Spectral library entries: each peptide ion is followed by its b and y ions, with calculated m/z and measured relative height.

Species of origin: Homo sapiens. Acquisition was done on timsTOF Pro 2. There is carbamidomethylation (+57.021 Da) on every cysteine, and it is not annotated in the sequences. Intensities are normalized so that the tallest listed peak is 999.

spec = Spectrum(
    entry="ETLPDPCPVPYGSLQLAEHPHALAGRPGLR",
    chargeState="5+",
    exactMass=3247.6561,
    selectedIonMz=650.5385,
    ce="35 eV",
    peaks=[(363.722, 410, "y7++"), (420.264, 164, "y8++"), (442.277, 373, "y4+"), (524.312, 492, "y10++"), (556.261, 485, "b5+"), (572.839, 641, "y11++"), (641.368, 328, "y12++"), (655.400, 97, "y6+"), (741.408, 999, "y14++"), (797.950, 581, "y15++"), (839.521, 89, "y8+"), (861.979, 291, "y16++"), (910.558, 75, "y9+"), (918.521, 82, "y17++"), (962.037, 515, "y18++"), (990.548, 477, "y19++"), (1009.466, 186, "b9+"), (1047.617, 179, "y10+"), (1072.080, 500, "y20++"), (1120.606, 82, "y21++")]
)

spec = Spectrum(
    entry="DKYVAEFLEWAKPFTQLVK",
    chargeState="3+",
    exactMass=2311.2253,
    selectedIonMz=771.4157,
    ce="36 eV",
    peaks=[(246.181, 514, "y2+"), (359.265, 435, "y3+"), (407.193, 257, "b3+"), (480.797, 287, "y8++"), (506.261, 99, "b4+"), (516.316, 841, "y9++"), (577.298, 702, "b5+"), (609.356, 999, "y10++"), (706.341, 603, "b6+"), (730.419, 237, "y12++"), (803.953, 732, "y13++"), (832.493, 406, "y7+"), (868.475, 594, "y14++"), (903.993, 257, "y15++"), (953.527, 99, "y16++"), (1031.625, 99, "y9+"), (1035.059, 109, "y17++"), (1095.536, 485, "b9+"), (1217.704, 208, "y10+"), (1281.615, 129, "b10+"), (1352.652, 198, "b11+"), (1606.899, 247, "y13+")]
)

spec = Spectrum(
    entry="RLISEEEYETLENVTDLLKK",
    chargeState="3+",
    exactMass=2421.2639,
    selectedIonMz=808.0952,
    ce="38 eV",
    peaks=[(383.277, 203, "b3+"), (465.785, 999, "y8++"), (470.309, 135, "b4+"), (501.376, 169, "y4+"), (510.753, 526, "b8++"), (575.275, 67, "b9++"), (586.848, 270, "y10++"), (599.351, 358, "b5+"), (616.403, 270, "y5+"), (625.799, 169, "b10++"), (637.372, 182, "y11++"), (701.893, 466, "y12++"), (717.451, 419, "y6+"), (728.394, 770, "b6+"), (816.519, 263, "y7+"), (847.946, 81, "y14++"), (853.418, 149, "b14++"), (857.436, 452, "b7+"), (930.562, 196, "y8+"), (1020.500, 729, "b8+"), (1020.505, 155, "y17++"), (1059.604, 317, "y9+"), (1133.589, 101, "y19++"), (1149.542, 358, "b9+"), (1172.688, 81, "y10+"), (1250.590, 216, "b10+"), (1273.736, 74, "y11+"), (1363.674, 196, "b11+"), (1492.717, 149, "b12+"), (1565.842, 74, "y13+")]
)

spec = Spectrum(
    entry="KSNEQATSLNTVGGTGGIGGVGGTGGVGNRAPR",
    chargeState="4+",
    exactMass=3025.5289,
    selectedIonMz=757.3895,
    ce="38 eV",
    peaks=[(294.143, 559, "b5++"), (329.661, 384, "b6++"), (330.177, 503, "b3+"), (380.185, 751, "b7++"), (480.243, 503, "b9++"), (492.770, 368, "y10++"), (537.265, 336, "b10++"), (549.792, 192, "y12++"), (587.278, 192, "b5+"), (587.789, 767, "b11++"), (599.326, 176, "y13++"), (627.837, 703, "y14++"), (656.347, 551, "y15++"), (658.315, 416, "b6+"), (694.344, 216, "b14++"), (712.889, 392, "y16++"), (741.400, 583, "y17++"), (744.868, 280, "b15++"), (759.363, 192, "b7+"), (769.443, 96, "y7+"), (769.911, 336, "y18++"), (820.435, 775, "y19++"), (846.395, 296, "b8+"), (848.945, 655, "y20++"), (877.456, 999, "y21++"), (926.990, 503, "y22++"), (959.479, 96, "b9+"), (977.514, 424, "y23++"), (1034.536, 88, "y24++"), (1072.533, 80, "b24++"), (1073.522, 80, "b10+"), (1174.570, 216, "b11+"), (1197.645, 96, "y13+"), (1207.599, 160, "b28++"), (1220.636, 256, "y28++"), (1264.620, 368, "b29++"), (1273.638, 168, "b12+"), (1311.688, 80, "y15+")]
)

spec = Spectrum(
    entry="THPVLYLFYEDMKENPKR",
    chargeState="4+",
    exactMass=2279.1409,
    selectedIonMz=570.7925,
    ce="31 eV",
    peaks=[(239.114, 213, "b2+"), (336.167, 623, "b3+"), (386.227, 410, "y6++"), (400.267, 956, "y3+"), (435.235, 359, "b4+"), (451.747, 580, "y7++"), (509.261, 999, "y8++"), (514.310, 85, "y4+"), (548.319, 811, "b5+"), (573.782, 649, "y9++"), (643.352, 598, "y5+"), (655.314, 205, "y10++"), (711.382, 452, "b6+"), (728.848, 307, "y11++"), (771.447, 213, "y6+"), (785.390, 239, "y12++"), (824.466, 658, "b7+"), (902.488, 94, "y7+"), (1017.515, 333, "y8+"), (1146.557, 384, "y9+"), (1309.620, 256, "y10+"), (1456.689, 94, "y11+")]
)

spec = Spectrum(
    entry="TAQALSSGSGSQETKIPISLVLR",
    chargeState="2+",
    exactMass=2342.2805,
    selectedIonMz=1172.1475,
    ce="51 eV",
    peaks=[(500.355, 881, "y4+"), (716.357, 548, "b8+"), (797.524, 215, "y7+"), (1204.544, 392, "b13+"), (1268.794, 215, "y11+"), (1433.687, 431, "b15+"), (1483.884, 392, "y13+"), (1546.771, 999, "b16+")]
)

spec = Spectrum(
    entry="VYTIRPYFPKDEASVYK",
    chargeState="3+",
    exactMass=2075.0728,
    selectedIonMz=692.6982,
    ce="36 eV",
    peaks=[(310.176, 526, "y2+"), (409.245, 880, "y3+"), (447.248, 197, "b7++"), (470.243, 421, "y8++"), (496.277, 473, "y4+"), (518.769, 736, "y9++"), (520.782, 552, "b8++"), (567.314, 815, "y5+"), (569.308, 408, "b9++"), (592.303, 631, "y10++"), (633.356, 171, "b10++"), (633.372, 762, "b5+"), (696.356, 131, "y6+"), (800.412, 513, "y13++"), (811.383, 894, "y7+"), (856.954, 276, "y14++"), (893.488, 894, "b7+"), (907.478, 552, "y15++"), (939.478, 894, "y8+"), (989.009, 999, "y16++"), (1036.531, 697, "y9+"), (1040.556, 434, "b8+"), (1183.599, 131, "y10+")]
)

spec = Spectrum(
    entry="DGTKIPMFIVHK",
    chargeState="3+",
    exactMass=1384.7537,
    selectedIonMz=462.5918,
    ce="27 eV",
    peaks=[(284.172, 490, "y2+"), (383.240, 763, "y3+"), (496.324, 818, "y4+"), (515.282, 999, "b5+"), (643.393, 763, "y5+"), (871.486, 436, "y7+")]
)